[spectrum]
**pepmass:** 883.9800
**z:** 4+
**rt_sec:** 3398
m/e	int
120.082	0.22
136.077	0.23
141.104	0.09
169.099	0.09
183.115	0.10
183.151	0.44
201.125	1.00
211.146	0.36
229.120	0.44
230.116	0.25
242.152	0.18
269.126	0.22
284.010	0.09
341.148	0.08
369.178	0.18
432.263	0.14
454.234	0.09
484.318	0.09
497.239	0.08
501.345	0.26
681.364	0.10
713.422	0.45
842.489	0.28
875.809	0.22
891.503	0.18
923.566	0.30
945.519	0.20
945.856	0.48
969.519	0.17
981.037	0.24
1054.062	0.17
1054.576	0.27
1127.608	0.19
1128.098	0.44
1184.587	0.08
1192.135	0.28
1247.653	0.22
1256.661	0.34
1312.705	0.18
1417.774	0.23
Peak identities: 501.345 y4, 713.422 y6, 923.566 y8, 1127.608 y19^2, 1192.135 y20^2, 1312.705 y22^2, 1417.774 y24^2, 945.519 y24^3, 229.120 b2, 484.318 y4-NH3, 1247.653 y21-NH3^2, 369.178 b4-H2O, 497.239 b5-H2O, 681.364 b7-H2O, 891.503 b9-H2O, 201.125 a2, 141.104 int AP-CO, 169.099 int AP, 183.151 int PI-CO, 211.146 int PI, 230.116 int TQ, 242.152 int QL, 341.148 int PDQ, 454.234 int IPDQ, 120.082 imm. F, 136.077 imm. Y, 945.856 y24^3 M+1
Call: DLGTQLAPIIQEFFSSEQYRTGKPIPDQLLK, 0.90
Modifications: none
Molecular formula: C161H254N40O49
Error: +8.4 ppm
Share of listed intensity explained: 71%
Bonds covered: 8 of 30
Taxon: Homo sapiens

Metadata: The sample analysed here came from Homo sapiens. The protease used was trypsin. Fragmentation type: HCD.